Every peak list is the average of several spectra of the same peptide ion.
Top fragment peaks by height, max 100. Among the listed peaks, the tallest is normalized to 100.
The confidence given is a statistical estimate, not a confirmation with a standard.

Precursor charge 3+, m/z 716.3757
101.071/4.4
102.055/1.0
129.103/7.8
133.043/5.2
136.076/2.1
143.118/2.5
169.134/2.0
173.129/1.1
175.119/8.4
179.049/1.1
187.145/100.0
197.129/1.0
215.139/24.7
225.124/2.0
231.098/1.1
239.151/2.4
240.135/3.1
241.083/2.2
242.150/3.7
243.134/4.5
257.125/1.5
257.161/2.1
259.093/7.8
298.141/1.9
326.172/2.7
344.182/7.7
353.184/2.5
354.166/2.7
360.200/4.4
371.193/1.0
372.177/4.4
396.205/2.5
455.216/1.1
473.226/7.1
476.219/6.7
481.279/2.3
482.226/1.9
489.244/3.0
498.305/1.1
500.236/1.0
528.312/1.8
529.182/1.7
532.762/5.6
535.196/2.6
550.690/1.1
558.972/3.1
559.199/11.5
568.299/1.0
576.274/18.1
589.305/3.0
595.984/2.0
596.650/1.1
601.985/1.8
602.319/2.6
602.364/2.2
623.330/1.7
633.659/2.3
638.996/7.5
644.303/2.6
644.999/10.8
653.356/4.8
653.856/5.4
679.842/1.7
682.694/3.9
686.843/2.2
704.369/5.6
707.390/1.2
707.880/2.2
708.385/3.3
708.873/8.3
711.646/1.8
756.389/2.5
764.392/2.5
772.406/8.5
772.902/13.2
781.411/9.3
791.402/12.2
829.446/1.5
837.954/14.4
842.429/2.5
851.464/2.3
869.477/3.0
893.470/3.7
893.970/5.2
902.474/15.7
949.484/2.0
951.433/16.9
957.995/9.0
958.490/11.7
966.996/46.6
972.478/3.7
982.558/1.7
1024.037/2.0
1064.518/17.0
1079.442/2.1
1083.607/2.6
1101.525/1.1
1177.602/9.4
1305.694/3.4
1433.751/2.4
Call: TIEELQQKILC(+57.02)SKSENAR
ID confidence: firm
Modified residues: carbamidomethylation on C11 | Molecular formula: C89H155N27O32S | Theoretical neutral mass: 2146.1052 Da | Share of listed intensity explained: 83%
Peak identities:
187.145  a2
966.996  y16++
215.139  b2
576.274  y5
1064.518  y9
951.433  y8
902.474  y15++
837.954  y14++
772.902  y13-NH3++
791.402  y7
958.490  y16-NH3++
644.999  y16+++
1177.602  y10
781.411  y13++
957.995  y16-H2O++
772.406  y13-H2O++
175.119  y1
708.873  y12-NH3++
259.093  internal-EE
344.182  b3
473.226  b4
476.219  y8++
704.369  y6
532.762  y9++
653.856  y11++ iso1
133.043  immonium C(cam)
893.970  y15-NH3++
653.356  y11++
243.134  internal-IE
372.177  internal-IEE
360.200  y3
101.071  immonium Q
682.694  y17+++
242.150  internal-LQ
893.470  y15-H2O++
1305.694  y11
489.244  y4
589.305  y10++
326.172  b3-H2O
354.166  internal-IEE-H2O
1083.607  b9
602.319  y15+++ iso1
353.184  internal-ELQ-H2O
396.205  y7++
842.429  b7
1433.751  y12
241.083  internal-EE-H2O
257.161  internal-QK
225.124  internal-IE-H2O
601.985  y15+++
829.446  y14-NH3++
257.125  internal-QQ
231.098  internal-EE-CO
455.216  b4-H2O
498.305  internal-LQQK
371.193  internal-ELQ
568.299  b5-H2O
197.129  b2-H2O
102.055  immonium E
500.236  internal-EELQ

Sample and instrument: Species: Homo sapiens. Ions fragmented via HCD.